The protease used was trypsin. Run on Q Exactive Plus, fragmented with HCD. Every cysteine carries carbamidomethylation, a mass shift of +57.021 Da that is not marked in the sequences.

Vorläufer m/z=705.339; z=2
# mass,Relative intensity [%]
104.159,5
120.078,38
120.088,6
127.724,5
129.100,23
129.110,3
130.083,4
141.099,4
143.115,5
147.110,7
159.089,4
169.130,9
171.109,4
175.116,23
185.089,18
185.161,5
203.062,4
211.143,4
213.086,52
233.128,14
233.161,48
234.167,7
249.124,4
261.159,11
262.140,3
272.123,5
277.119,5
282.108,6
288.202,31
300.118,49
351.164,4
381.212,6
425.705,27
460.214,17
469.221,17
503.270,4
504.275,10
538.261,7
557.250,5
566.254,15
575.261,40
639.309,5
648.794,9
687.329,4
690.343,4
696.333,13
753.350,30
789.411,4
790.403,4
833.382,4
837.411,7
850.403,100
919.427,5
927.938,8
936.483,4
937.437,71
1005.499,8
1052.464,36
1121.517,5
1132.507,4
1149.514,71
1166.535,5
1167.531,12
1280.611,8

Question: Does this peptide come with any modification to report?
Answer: No.

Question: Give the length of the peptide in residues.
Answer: It contains 13 residues.

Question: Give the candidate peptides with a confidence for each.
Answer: IFPDSPGGTSFER [99%]

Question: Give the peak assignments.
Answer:
m/z 538.261: y4
m/z 639.309: y5
m/z 696.333: y6
m/z 753.350: y7
m/z 850.403: y8
m/z 425.705: y8^2
m/z 937.437: y9
m/z 469.221: y9^2
m/z 1052.464: y10
m/z 1149.514: y11
m/z 575.261: y11^2
m/z 648.794: y12^2
m/z 261.159: b2
m/z 833.382: y8-NH3
m/z 919.427: y9-H2O
m/z 460.214: y9-H2O^2
m/z 566.254: y11-H2O^2
m/z 213.086: internal PD
m/z 249.124: internal FE-CO
m/z 277.119: internal FE
m/z 282.108: internal PDS-H2O
m/z 300.118: internal PDS
m/z 120.078: F immonium

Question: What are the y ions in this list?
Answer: y4, y5, y6, y7, y8, y9, y10, y11 and y12.

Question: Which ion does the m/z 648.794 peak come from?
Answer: That peak, m/z 648.794, is y12^2: the last 12 residues (FPDSPGGTSFER), charge 2+.